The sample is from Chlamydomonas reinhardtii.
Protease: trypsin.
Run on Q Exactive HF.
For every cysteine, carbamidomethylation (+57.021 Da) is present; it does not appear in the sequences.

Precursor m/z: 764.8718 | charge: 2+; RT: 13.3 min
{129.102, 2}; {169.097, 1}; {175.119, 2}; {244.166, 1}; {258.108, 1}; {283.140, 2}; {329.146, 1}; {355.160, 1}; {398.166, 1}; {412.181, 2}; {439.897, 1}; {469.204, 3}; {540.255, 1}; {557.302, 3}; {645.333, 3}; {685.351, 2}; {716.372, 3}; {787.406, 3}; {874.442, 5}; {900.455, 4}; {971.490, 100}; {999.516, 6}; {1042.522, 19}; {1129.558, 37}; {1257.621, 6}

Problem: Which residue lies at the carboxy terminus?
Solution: Arginine, i.e. R.

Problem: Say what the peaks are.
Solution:
m/z 169.10: internal-AP
m/z 175.12: y(1)
m/z 258.11: internal-AEG
m/z 329.15: b(4)
m/z 469.20: b(6)-H2O
m/z 645.33: y(7)
m/z 716.37: y(8)
m/z 787.41: y(9)
m/z 874.44: y(10)
m/z 971.49: y(11)
m/z 1042.52: y(12)
m/z 1129.56: y(13)
m/z 1257.62: y(15)

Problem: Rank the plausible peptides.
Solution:
- AAEGASAPSAAAAAAADR | 99%

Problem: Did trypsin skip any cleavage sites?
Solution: None were missed.